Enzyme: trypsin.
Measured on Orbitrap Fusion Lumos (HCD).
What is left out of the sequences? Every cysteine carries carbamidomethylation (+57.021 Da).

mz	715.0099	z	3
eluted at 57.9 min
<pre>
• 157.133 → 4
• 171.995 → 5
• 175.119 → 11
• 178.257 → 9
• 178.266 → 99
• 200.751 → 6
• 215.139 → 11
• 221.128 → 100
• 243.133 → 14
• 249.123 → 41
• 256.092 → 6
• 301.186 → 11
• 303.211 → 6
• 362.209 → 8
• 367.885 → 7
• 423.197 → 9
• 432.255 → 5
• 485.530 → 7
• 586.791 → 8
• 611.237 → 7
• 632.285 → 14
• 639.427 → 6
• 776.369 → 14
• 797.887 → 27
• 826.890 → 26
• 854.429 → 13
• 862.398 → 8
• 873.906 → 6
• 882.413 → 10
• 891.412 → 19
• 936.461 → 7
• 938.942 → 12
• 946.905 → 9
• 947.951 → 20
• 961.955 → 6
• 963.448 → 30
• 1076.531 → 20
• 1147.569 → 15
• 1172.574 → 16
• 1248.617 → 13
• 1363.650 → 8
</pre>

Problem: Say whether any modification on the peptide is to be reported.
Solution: Yep: deamidation on N13.

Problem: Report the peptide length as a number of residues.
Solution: Residue count: 18.

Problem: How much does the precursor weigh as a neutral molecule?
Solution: 2142.008 Da = 3 × (m/z − 1.00728).

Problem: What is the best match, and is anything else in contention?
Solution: TFLETSTDTAITN(+0.98)EWEKR (confidence 95%)

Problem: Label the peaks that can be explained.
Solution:
| m/z | ion |
|---|---|
| 175.119 | y1 |
| 303.211 | y2 |
| 432.255 | y3 |
| 862.398 | y6 |
| 963.448 | y7 |
| 1076.531 | y8 |
| 1147.569 | y9 |
| 1248.617 | y10 |
| 1363.650 | y11 |
| 776.369 | y13++ |
| 826.890 | y14++ |
| 891.412 | y15++ |
| 947.951 | y16++ |
| 249.123 | b2 |
| 362.209 | b3 |
| 423.197 | y6-NH3++ |
| 882.413 | y15-H2O++ |
| 938.942 | y16-H2O++ |
| 221.128 | a2 |
| 215.139 | int(IT) |
| 243.133 | int(LE) |

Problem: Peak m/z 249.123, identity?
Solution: The ion at m/z 249.123 is b2, corresponding to the first 2 residues (TF), charge 1+.

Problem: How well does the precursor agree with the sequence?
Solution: -1.8 ppm, based on a calculated m/z of 715.0112.

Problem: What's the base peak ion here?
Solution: It is a2 at m/z 221.128: the first 2 residues (TF), charge 1+, minus CO.